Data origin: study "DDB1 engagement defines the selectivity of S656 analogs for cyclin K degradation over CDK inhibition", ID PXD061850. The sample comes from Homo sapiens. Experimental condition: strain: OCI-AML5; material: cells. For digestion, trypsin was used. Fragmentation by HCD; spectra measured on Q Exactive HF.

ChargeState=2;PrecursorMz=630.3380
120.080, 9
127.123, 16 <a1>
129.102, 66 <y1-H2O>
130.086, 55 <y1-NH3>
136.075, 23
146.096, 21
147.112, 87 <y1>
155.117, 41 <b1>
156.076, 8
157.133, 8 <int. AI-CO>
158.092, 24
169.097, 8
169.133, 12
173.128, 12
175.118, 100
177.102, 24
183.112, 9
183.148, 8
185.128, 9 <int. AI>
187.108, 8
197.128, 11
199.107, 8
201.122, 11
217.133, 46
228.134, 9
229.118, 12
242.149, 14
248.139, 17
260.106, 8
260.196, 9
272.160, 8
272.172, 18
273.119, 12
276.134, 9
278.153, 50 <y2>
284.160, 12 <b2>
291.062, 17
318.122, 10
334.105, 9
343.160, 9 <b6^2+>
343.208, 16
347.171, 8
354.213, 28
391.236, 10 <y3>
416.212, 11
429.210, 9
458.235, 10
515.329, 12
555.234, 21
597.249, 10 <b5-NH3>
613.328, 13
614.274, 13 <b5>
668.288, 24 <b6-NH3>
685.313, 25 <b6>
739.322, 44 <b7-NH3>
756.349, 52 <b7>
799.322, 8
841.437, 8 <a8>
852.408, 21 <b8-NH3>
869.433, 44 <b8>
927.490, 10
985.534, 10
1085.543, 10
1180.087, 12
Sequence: (+26.02)-KETDNAAIIMK - moderate, 70%
Neutral mass: 1258.661 Da